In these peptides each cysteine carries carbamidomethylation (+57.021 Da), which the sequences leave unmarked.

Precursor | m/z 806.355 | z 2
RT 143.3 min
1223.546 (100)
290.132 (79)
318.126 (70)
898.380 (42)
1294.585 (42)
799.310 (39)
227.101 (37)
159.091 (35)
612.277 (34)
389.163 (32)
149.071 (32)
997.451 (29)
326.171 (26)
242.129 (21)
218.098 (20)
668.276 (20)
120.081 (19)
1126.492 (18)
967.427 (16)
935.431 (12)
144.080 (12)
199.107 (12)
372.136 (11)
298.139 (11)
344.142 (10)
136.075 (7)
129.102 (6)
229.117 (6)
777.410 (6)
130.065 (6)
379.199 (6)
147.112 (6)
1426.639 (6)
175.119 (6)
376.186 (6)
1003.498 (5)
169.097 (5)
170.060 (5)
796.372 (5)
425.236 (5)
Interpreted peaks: {"129.102": "y1-H2O", "147.112": "y1", "159.091": "immonium W", "169.097": "int AP", "199.107": "int PE-CO", "227.101": "int PE", "229.117": "int EV", "290.132": "a2", "298.139": "int APE", "318.126": "b2", "326.171": "int PEV", "379.199": "y3", "389.163": "b3", "425.236": "int PEVV", "612.277": "y10^2", "668.276": "y5", "799.310": "y6", "898.380": "y7", "997.451": "y8", "1126.492": "y9", "1223.546": "y10", "1294.585": "y11"}
Call: WMAPEVVMCETMK
Estimated confidence: near certain, 99%
Other contenders: n/a
Formula: C69H110N16O20S4
Theoretical neutral mass: 1610.6965 Da
Explained intensity: 76%
Bond coverage: 9 of 12
Protein: Serine/threonine-protein kinase 10 (STK10, O94804)
Location: 198-210
Observed mass: 1610.695 Da
Residues the ladder does not order: W1-M2, C9-E10, T11-M12

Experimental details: The sample was sourced from Homo sapiens. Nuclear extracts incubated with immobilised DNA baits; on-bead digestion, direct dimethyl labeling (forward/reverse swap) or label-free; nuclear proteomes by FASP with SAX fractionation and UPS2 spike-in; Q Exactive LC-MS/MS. Sample conditions: strain: K562; treatment: none (nuclear proteome); extract: nuclear extract, FASP digest; method: label-free, SAX fractionation; fraction: SAX pH 5. Fragmented by HCD.